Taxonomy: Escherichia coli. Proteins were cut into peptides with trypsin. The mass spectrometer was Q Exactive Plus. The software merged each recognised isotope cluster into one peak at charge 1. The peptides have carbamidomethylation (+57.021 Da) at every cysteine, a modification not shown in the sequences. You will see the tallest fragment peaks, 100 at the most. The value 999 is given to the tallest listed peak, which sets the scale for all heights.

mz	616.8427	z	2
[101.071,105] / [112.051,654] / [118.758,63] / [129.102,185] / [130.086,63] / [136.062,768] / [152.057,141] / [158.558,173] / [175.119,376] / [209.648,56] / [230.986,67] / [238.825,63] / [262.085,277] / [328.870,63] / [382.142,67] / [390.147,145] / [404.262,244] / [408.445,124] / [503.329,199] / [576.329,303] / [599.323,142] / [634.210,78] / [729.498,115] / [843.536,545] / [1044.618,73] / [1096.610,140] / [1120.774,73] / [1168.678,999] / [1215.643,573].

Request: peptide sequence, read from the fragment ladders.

The precursor sits at m/z 616.8427 with charge 2+, so the neutral mass is 1231.671 Da.

The y ions, taken from the C-terminus, build up from water plus a proton (19.018):
y1 175.119: +156.101 = R
y3 404.262: +229.143 = possibly K + T
y4 503.329: +99.067 = V
y6 729.498: +226.169 = a mass that would fit L/I + L/I
y7 843.536: +114.038 = N
Final y -> MH+: 389.14 = a gap (residues unknown)

b series | from N-terminus | start H+ (1.007):
b2 262.085: +261.078 = possibly C(+57.02) + T, or M(+15.99) + N
b3 390.147: +128.062 = Q

Result: <gap 261.078>QN<gap 226.169>V<gap 229.143>R, incomplete where a mass is shown.

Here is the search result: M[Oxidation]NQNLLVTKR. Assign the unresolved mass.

Gap 261.078 -> M[Oxidation]N (261.078)
Gap 226.169 -> LL (226.168)
Gap 229.143 -> TK (229.143)
Total: 1231.671 Da calculated, 1231.671 Da from the precursor.

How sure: 99%
Fragment annotation: 101.071 -> immonium Q, 175.119 -> y(1), 262.085 -> b(2), 390.147 -> b(3), 404.262 -> y(3), 503.329 -> y(4), 729.498 -> y(6), 843.536 -> y(7)